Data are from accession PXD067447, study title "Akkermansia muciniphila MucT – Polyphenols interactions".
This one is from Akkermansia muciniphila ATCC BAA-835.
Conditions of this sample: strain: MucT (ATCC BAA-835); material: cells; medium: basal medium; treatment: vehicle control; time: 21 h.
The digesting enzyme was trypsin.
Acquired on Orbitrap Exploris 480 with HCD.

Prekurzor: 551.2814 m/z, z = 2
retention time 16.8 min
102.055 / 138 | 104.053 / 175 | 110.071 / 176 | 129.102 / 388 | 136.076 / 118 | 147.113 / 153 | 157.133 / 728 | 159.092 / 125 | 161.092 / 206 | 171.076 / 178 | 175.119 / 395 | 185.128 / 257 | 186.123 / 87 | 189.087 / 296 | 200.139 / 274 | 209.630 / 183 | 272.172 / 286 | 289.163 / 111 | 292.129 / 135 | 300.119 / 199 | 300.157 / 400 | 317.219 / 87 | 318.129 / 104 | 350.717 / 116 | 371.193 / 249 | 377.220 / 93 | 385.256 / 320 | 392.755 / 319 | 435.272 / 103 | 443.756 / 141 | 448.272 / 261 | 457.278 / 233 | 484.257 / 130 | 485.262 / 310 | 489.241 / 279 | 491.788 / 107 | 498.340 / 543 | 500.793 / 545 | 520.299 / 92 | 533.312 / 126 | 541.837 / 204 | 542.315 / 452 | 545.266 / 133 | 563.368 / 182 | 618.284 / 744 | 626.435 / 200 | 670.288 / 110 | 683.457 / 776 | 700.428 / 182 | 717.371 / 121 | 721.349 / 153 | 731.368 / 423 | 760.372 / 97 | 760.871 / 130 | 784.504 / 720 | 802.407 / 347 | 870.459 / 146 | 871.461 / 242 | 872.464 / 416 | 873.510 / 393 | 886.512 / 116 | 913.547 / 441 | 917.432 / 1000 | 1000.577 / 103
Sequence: AIDAIEAEGGR
How sure: 0.99
Error: +1.9 ppm
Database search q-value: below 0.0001
From protein: Orotate phosphoribosyltransferase (pyrE, B2UPP1)
Residues: 142-152
Neutral mass: 1100.548 Da
Order not fixed by the main ion series: A1-I2, A7-E8
Peaks accounted for: 917.432 y9; 618.284 y6; 157.133 a2; 731.368 y7; 300.157 b3; 175.119 y1; 802.407 y8; 489.241 y5; 185.128 b2; 371.193 b4; 102.055 E immonium; 289.163 y3